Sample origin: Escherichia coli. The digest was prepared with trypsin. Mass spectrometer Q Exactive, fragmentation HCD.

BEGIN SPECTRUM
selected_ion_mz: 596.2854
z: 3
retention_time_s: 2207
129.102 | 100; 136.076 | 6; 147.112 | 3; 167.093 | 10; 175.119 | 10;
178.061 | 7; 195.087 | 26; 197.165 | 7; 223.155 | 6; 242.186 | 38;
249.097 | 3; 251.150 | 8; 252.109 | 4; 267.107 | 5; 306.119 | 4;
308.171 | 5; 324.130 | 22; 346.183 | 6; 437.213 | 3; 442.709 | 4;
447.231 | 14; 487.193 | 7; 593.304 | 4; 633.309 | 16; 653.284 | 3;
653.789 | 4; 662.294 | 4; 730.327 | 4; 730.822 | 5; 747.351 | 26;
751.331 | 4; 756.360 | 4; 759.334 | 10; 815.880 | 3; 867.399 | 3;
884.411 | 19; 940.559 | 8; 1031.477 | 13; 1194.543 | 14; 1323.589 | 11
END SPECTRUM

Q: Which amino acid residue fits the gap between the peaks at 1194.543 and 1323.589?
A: Observed 129.046, residue mass 129.043, matched to glutamate (E).

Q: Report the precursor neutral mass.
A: A neutral mass of 1785.834 Da follows from (m/z − 1.00728) × 3.

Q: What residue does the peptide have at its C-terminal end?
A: It is arginine (R).

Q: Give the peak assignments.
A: y1+ +R at 175.119 | y3+ +GN at 346.183 | y4+ +T at 447.231 | y5+ +W at 633.309 | y6+ +N at 747.351 | y7+ +H at 884.411 | y7++ at 442.709 | y8+ +F at 1031.477 | y9+ +Y at 1194.543 | y10+ +E at 1323.589 | y10++ at 662.294 | y11++ +H at 730.822 | y12++ +G at 759.334 | y13++ +I at 815.880 | b5+ at 593.304 | b6+ +Y at 756.360 | y6-NH3+ at 730.327 | y10-H2O++ at 653.284 | y10-NH3++ at 653.789 | a1+ at 129.102 | a2+ at 242.186 | internal GH-CO at 167.093 | internal GH at 195.087 | internal HE-H2O at 249.097 | internal HN at 252.109 | internal HE at 267.107 | internal GHE-H2O at 306.119 | internal IGH at 308.171 | internal GHE at 324.130 | internal IGHE at 437.213 | internal GHEY at 487.193 | imm Y at 136.076

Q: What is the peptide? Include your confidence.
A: [+57.0215]-VIGHEYFHNWTGNR
Conf.: probable, 85%

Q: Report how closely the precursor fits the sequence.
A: The mass error is +0.5 ppm, as the calculated m/z is 596.2851.

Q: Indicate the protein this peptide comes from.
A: Aminopeptidase N (pepN, P04825), residues 294 to 307.

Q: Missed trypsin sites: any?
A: The peptide contains none.

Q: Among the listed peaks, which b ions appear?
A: b5 and b6.